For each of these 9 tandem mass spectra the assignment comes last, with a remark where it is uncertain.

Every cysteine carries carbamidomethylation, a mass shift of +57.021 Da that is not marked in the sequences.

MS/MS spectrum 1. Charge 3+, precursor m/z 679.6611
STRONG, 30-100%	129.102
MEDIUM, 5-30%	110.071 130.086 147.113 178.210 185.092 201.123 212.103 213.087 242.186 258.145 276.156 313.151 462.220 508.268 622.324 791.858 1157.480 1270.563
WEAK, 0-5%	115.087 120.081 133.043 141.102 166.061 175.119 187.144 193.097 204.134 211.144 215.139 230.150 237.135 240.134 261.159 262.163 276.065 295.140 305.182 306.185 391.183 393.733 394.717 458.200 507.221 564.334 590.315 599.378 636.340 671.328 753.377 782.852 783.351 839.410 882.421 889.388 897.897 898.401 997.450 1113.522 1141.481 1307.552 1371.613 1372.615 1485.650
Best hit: not identified
Precursor neutral mass: 2035.961 Da

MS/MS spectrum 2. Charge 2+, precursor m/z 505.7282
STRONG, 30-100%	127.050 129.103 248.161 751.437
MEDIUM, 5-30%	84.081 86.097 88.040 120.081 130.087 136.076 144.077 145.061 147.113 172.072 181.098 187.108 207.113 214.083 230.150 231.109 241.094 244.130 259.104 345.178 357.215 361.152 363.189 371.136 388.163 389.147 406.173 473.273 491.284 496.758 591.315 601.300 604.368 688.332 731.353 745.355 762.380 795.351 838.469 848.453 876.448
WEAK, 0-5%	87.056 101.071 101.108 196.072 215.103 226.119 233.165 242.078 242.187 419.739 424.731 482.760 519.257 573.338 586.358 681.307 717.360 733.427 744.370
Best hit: YY(ph)IKN(deam)TK, probability 0.75 / Y(ph)YIKN(deam)TK, probability 0.25
Localization is not certain.
Precursor neutral mass: 1009.442 Da
Explained peaks for the first candidate: 84.081 (K-NH3 immonium) | 86.097 (L/I immonium) | 101.108 (K immonium) | 129.103 (y1-H2O) | 130.087 (y1-NH3) | 136.076 (Y immonium) | 147.113 (y1) | 230.150 (y2-H2O) | 248.161 (y2) | 345.178 (y3-H2O) | 357.215 (int. IKN(deam)) | 363.189 (y3) | 473.273 (y4-H2O) | 491.284 (y4) | 586.358 (y5-H2O) | 604.368 (y5)

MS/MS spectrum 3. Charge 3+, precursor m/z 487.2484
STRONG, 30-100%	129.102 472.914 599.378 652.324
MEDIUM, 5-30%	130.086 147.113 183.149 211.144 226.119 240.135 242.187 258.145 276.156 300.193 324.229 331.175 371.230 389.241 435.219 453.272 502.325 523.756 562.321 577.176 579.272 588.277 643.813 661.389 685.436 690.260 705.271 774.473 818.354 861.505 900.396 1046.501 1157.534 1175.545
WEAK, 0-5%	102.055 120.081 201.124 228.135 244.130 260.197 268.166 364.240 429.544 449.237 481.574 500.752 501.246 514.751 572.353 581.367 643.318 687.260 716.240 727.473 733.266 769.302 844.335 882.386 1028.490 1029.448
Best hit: no reliable match
Precursor neutral mass: 1458.723 Da

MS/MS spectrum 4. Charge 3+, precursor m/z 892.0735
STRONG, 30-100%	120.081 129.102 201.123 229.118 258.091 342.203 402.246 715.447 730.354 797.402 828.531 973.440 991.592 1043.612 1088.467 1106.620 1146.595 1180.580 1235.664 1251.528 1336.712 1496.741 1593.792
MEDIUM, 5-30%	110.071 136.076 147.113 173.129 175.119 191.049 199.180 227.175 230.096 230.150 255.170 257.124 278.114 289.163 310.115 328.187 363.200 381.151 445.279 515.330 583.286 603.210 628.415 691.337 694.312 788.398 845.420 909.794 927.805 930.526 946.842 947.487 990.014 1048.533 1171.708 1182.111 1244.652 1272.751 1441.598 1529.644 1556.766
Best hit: (ac)-T(ph)KPESERMPCTEDYLSLILNR, probability 0.90 / (ac)-TKPES(ph)ERMPCTEDYLSLILNR, probability 0.05
Localization is not certain.
Mass error: -7.2 ppm
Precursor neutral mass: 2673.199 Da
Explained peaks for the first candidate: 136.076 (Y immonium) | 175.119 (y1) | 289.163 (y2) | 402.246 (y3) | 515.330 (y4) | 603.210 (int. PCTED) | 628.415 (y5) | 715.447 (y6) | 788.398 (y13-H2O²⁺) | 797.402 (y13²⁺) | 828.531 (y7) | 991.592 (y8) | 1106.620 (y9) | 1235.664 (y10) | 1336.712 (y11) | 1496.741 (y12) | 1593.792 (y13)

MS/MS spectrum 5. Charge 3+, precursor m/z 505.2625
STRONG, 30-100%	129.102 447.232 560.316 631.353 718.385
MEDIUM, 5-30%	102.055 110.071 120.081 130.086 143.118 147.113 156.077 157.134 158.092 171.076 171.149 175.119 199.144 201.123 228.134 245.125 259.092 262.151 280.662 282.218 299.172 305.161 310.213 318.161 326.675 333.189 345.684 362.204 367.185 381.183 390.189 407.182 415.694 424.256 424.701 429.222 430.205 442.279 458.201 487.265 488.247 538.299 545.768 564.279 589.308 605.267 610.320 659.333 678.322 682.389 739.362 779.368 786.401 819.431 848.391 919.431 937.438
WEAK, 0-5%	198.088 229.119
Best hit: no confident match
Precursor neutral mass: 1512.766 Da

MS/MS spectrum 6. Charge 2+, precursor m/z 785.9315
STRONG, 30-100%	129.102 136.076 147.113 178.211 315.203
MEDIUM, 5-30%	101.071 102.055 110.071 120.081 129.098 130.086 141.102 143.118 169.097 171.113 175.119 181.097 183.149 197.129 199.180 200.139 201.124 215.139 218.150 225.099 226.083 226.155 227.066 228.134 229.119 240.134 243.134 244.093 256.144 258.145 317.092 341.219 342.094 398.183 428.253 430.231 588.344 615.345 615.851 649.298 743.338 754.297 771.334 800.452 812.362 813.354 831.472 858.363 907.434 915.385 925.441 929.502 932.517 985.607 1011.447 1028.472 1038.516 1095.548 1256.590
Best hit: none found
Precursor neutral mass: 1569.848 Da

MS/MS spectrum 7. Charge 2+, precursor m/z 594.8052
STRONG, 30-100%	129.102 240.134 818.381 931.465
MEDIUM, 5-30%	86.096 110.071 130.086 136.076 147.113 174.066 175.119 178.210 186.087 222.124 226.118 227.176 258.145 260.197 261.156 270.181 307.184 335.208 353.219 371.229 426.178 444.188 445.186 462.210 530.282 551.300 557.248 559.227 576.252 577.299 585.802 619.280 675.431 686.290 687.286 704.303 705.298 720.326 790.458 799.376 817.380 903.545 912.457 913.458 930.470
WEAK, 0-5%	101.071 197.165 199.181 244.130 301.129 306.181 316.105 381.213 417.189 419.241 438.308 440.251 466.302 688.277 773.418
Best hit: unassigned
Precursor neutral mass: 1187.596 Da

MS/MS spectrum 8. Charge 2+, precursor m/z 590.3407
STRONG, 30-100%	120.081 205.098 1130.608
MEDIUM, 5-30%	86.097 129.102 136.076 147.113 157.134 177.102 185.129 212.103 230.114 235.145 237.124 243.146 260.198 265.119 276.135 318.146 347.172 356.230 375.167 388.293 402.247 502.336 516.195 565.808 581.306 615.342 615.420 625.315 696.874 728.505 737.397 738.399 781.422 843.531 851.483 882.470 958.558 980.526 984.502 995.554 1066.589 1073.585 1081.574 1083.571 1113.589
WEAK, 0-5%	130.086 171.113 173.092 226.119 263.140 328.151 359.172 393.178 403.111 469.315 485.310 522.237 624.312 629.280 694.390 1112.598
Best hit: unidentified
Precursor neutral mass: 1178.667 Da

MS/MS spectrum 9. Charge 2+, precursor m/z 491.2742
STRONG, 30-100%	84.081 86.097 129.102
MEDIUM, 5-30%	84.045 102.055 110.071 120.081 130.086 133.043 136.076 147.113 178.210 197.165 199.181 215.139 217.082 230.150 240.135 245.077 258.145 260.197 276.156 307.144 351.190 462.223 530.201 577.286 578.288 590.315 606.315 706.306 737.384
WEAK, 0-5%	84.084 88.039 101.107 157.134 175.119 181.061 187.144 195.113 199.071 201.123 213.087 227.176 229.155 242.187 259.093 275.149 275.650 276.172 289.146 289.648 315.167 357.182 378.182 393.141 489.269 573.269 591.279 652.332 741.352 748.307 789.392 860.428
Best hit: KEGLLT(ph)IK, probability 0.99
Mass error: +3.2 ppm
Precursor neutral mass: 980.534 Da
Explained peaks: 84.045 (E-H2O immonium) | 84.081 (K-NH3 immonium) | 86.097 (L/I immonium) | 101.107 (a1) | 102.055 (E immonium) | 129.102 (y1-H2O) | 130.086 (y1-NH3) | 147.113 (y1) | 230.150 (a2) | 240.135 (b2-H2O) | 242.187 (y2-H2O) | 258.145 (b2) | 260.197 (y2) | 315.167 (b3)

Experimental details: Sample origin: Borreliella burgdorferi.